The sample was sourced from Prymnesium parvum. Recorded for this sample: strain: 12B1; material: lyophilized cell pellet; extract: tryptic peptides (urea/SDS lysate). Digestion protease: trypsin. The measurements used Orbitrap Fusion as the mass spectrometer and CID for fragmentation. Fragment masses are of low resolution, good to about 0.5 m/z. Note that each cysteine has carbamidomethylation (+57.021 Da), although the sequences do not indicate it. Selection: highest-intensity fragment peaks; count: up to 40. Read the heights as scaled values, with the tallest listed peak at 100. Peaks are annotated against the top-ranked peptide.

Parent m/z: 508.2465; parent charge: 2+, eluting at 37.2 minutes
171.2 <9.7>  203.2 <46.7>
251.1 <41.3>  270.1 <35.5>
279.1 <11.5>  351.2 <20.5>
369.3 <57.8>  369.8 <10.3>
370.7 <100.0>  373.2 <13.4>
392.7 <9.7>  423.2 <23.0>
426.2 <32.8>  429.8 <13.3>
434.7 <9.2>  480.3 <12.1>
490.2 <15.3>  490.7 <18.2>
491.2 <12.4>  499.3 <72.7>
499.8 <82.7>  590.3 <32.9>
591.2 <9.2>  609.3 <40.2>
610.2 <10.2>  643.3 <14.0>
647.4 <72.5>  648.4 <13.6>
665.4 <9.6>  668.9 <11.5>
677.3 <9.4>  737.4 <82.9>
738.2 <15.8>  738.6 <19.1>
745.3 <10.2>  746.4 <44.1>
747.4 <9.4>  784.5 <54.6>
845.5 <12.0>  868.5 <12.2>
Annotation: 351.2 -> y3 +FGK, 480.3 -> y4 +E, 609.3 -> y5 +E, 737.4 -> y6 +K, 369.3 -> y6++, 868.5 -> y7 +M, 434.7 -> y7++, 279.1 -> b2 +FM, 665.4 -> b5 +KEE, 647.4 -> b5-H2O, 251.1 -> a2, 499.3 -> precursor-H2O++, 610.2 -> y5 13C, 648.4 -> b5-H2O 13C
Proposed peptides:
- FMKEEFGK, probability 99%
Modified residues: none
Precursor mass error: -5.9 ppm
Explained intensity: 41%
Bonds covered: 5 of 7
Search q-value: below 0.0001
From protein: Glutathione transferase (AB1Y20_001821, A0AB34K9P9)
Organism: Prymnesium parvum
Order not shown by the fragments: F6-K8